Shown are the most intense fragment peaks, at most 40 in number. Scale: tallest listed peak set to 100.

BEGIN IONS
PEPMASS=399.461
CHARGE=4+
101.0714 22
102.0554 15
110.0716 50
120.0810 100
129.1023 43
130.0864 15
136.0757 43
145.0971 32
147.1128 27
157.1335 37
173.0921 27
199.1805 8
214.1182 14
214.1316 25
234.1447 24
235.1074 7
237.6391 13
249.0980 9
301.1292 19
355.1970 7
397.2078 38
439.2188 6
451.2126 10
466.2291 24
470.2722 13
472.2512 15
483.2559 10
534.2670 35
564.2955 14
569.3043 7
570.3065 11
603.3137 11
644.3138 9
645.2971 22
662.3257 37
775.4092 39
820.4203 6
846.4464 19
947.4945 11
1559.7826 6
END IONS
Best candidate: KKDFETAIQHYSK
Confidence: 99%
Mods: none | Elemental formula: C72H111N19O22 | Monoisotopic mass: 1593.8151 Da | Cleavages seen: 9 of 12 | Measured neutral mass: 1593.815 Da
Fragment matches:
immonium F	120.0810
immonium H	110.0716
b2++	129.1023
immonium Y	136.0757
y6+	775.4092
y3+	397.2078
y5+	662.3257
y4+	534.2670
int. TA-CO	145.0971
int. TA	173.0921
y1+	147.1128
y2+	234.1447
immonium Q	101.0714
y5-NH3+	645.2971
int. HY	301.1292
y7+	846.4464
y1-NH3+	130.0864
immonium E	102.0554
y8+	947.4945
y5-H2O+	644.3138
b3-NH3+	355.1970
b7+	820.4203

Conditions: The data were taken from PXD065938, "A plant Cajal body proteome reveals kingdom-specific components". The sample originates from Nicotiana benthamiana. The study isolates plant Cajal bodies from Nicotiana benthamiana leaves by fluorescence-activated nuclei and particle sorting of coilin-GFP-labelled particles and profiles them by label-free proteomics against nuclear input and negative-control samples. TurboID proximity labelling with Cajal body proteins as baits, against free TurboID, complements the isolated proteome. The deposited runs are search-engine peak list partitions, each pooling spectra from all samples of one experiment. Peptides were produced with trypsin as the protease. The software merged each recognised isotope cluster into one peak at charge 1.